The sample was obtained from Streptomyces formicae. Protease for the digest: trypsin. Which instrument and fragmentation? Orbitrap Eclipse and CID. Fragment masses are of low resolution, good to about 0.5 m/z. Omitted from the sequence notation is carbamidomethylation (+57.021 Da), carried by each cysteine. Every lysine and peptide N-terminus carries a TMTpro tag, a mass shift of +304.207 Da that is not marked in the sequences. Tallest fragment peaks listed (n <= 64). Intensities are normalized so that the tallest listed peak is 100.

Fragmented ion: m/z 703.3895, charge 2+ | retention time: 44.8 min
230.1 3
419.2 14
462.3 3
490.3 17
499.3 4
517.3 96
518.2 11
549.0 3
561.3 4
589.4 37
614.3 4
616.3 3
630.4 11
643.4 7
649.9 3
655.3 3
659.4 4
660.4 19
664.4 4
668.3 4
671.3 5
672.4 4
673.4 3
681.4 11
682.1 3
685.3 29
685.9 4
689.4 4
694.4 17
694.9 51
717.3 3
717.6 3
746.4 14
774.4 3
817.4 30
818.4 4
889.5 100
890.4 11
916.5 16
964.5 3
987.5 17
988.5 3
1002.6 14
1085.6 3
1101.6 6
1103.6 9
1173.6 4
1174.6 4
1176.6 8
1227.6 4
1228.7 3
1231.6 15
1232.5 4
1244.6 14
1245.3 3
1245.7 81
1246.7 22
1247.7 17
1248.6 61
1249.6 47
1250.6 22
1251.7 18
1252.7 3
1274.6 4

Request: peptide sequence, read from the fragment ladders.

The 2+ precursor at m/z 703.3895 corresponds to a neutral mass of 1404.764 Da.

y series, read from the C-terminus, beginning at water plus a proton (19.018):
y(n) 517.3: +498.3 = an unread stretch
y(n) 746.4: +229.1 = a gap (could be D + N, or Q + T, in either order)
y(n) 817.4: +71.0 = A
y(n) 916.5: +99.1 = V
y(n) 987.5: +71.0 = A
Taking the last y ion from MH+ leaves 418.3 = N with the terminal +304.21

b series, reading in from the N-terminus, initial value a proton (1.007):
b1 419.2: +418.2 = N with the terminal +304.21
b2 490.3: +71.1 = A
b3 589.4: +99.1 = V
b4 660.4: +71.0 = A
b5 717.3: +56.9 = G
b6 774.4: +57.1 = G
b7 889.5: +115.1 = D
b8 1002.6: +113.1 = L/I
b9 1103.6: +101.0 = T
b10 1231.6: +128.0 = Q
Step from the last b ion to MH+ less water: 156.2 = R

Match: NAVAGGDLTQR, calculated mass 1404.765 Da. Caveat: nothing in these steps tells L from I.

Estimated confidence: 99%
Peaks accounted for:
b(7)	889.5
y(4)	517.3
b(3)	589.4
y(8)	817.4
b(4)	660.4
parent-18^2+	694.4
y(10)	987.5
b(2)	490.3
y(9)	916.5
b(10)	1231.6
b(1)	419.2
b(8)	1002.6
y(7)	746.4
y(4) isotope	518.2
b(7) isotope	890.4
b(9)	1103.6
b(4)-17	643.4
y(6)-18	671.3
y(5)-18	614.3
a(3)	561.3
y(4)-18	499.3
y(8) isotope	818.4
b(10) isotope	1232.5
b(9)-18	1085.6
b(5)	717.3
a(2)	462.3
y(10) isotope	988.5
b(6)	774.4